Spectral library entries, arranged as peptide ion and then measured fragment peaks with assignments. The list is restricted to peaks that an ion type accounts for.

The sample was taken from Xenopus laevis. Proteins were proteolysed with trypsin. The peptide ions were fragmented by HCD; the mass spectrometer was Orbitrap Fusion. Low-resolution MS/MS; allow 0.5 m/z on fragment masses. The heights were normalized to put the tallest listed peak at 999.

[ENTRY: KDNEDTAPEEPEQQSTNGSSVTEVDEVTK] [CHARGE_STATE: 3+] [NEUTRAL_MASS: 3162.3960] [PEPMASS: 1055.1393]
|Ion m/z|RA|annotation|
|:---|:---|:---|
|129.10|74|y1-H2O+|
|227.12|257|b2-NH3+|
|244.19|115|b2+ or b4++|
|248.20|72|y2+|
|347.29|168|y3+|
|476.30|98|y4+|
|565.55|76|b10++|
|591.32|155|y5+|
|602.13|102|b5+|
|685.31|87|b6-H2O+|
|690.42|142|y6+|
|756.27|140|b7-H2O+|
|774.29|999|b7+|
|775.35|349|b7+ isotope|
|819.36|201|y7+|
|820.28|105|y7+ isotope|
|832.15|95|y16-H2O++|
|920.48|432|y8+|
|921.39|301|y8+ isotope|
|1106.52|209|y10+|
|1129.40|669|b10+|
|1130.43|464|b10+ isotope|
|1195.86|419|y22++|
|1250.64|223|y12+|
|1355.43|78|b12+|
|1364.66|150|y13+|
|1465.69|203|y14+|
|1466.76|85|y14+ isotope|
$$$$
Confidence in the match: 0.99

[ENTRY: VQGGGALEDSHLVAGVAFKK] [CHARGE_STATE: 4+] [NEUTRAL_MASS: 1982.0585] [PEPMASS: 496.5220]
|Ion m/z|RA|annotation|
|:---|:---|:---|
|129.08|999|y1-H2O+|
|147.10|234|y1+|
|211.14|279|b2-NH3+|
|228.12|420|b2+|
|422.22|249|y3+|
|493.26|403|y4+|
|578.96|241|y11++|
|612.98|120|b19+++|
|636.47|355|y12++|
|649.35|302|y6+|
|650.29|141|y6+ isotope|
|700.67|451|y13++|
|720.35|402|y7+|
|757.57|698|y14++|
|819.39|359|y8+|
|820.40|240|y8+ isotope|
|932.54|214|y9+|
|933.58|155|y9+ isotope|
|1147.45|35|b12-NH3+|
|1164.52|41|b12+|
$$$$
Confidence in the match: 0.99

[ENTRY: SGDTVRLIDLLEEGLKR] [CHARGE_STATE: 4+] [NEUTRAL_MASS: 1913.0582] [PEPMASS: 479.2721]
|Ion m/z|RA|annotation|
|:---|:---|:---|
|145.01|469|b2+|
|175.07|263|y1+|
|237.10|261|y4++|
|259.98|161|b3+|
|301.73|125|y5++|
|303.20|193|y2+|
|422.91|408|y7++|
|473.38|475|y4+|
|474.31|167|y4+ isotope|
|527.75|88|y9-H2O++ or b10-NH3++|
|552.27|89|y14+++|
|584.40|91|y10-H2O++ or y5-H2O+|
|602.26|795|y5+|
|603.23|290|y5+ isotope|
|713.30|285|y6-H2O+|
|714.25|96|y6-H2O+ isotope|
|729.35|78|b7+|
|731.31|999|y6+|
|732.41|456|y6+ isotope|
|844.42|306|y7+|
|845.42|106|y7+ isotope|
|870.43|324|b16++|
|957.44|195|b9+ or y8+|
|1070.64|46|b10+|
$$$$
Confidence in the match: 0.99

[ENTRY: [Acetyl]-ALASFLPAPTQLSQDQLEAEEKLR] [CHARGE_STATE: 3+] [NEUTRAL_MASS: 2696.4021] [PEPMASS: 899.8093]
|Ion m/z|RA|annotation|
|:---|:---|:---|
|227.14|285|b2+|
|298.08|234|b3+|
|367.13|614|b4-H2O+|
|368.14|125|b4-H2O+ isotope|
|385.12|109|b4+|
|514.16|268|b5-H2O+|
|515.35|104|b5-H2O+ isotope|
|532.17|68|b5+|
|734.31|51|b14++|
|745.38|71|y6+|
|943.21|497|y16++|
|978.96|109|y17++|
|987.73|90|y8+|
|1018.00|92|y18-H2O++|
|1027.26|999|y18++|
|1083.71|238|y19++|
|1115.59|48|y9+|
|1230.51|67|y10+|
|1231.60|50|y10+ isotope|
|1445.75|144|y12+|
|1446.59|143|y12+ isotope|
|1558.65|51|y13+|
$$$$
Confidence in the match: 0.99

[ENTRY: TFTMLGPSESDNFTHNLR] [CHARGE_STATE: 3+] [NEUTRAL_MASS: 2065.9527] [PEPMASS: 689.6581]
|Ion m/z|RA|annotation|
|:---|:---|:---|
|157.03|254|y1-H2O+|
|175.17|273|y1+|
|221.13|999|a2+|
|249.06|518|b2+|
|332.13|301|b3-H2O+|
|350.18|374|b3+|
|402.40|179|y3+|
|463.20|151|b4-H2O+|
|483.21|525|b9++|
|539.34|321|y4+|
|540.22|153|y4+ isotope|
|708.94|510|y12++|
|737.55|917|y13++|
|794.14|364|y14++|
|901.42|272|y7+|
|902.50|173|y7+ isotope|
|1016.37|222|y8+|
|1017.49|170|y8+ isotope|
|1103.57|325|y9+|
|1104.48|247|y9+ isotope|
|1232.49|164|y10+|
|1319.50|129|y11+|
$$$$
Confidence in the match: 0.99

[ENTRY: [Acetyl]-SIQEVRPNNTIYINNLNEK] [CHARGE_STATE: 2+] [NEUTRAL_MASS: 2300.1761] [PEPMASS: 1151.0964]
|Ion m/z|RA|annotation|
|:---|:---|:---|
|129.04|416|y1-H2O+|
|147.12|121|y1+|
|258.13|288|y2-H2O+|
|276.17|177|y2+|
|371.21|132|b3+|
|373.15|255|y3-NH3+|
|390.20|597|y3+|
|391.14|130|y3+ isotope|
|500.17|215|b4+|
|503.32|165|y4+|
|591.29|226|b10++|
|617.39|158|y5+|
|714.28|176|y6-NH3+|
|731.30|644|y6+|
|732.42|174|y6+ isotope|
|755.32|415|b6+|
|844.45|210|y7+|
|901.50|219|y15++|
|966.15|260|y16++|
|1007.57|313|y8+|
|1052.56|170|a9+|
|1080.37|214|b9+|
|1081.54|159|b9+ isotope|
|1142.41|999|prec-H2O++|
|1294.61|801|b11+|
|1295.69|357|b11+ isotope|
|1457.75|287|b12+|
|1570.90|458|b13+|
|1571.82|301|b13+ isotope|
|1684.83|184|b14+|
|1911.97|139|b16+|
$$$$
Confidence in the match: 0.99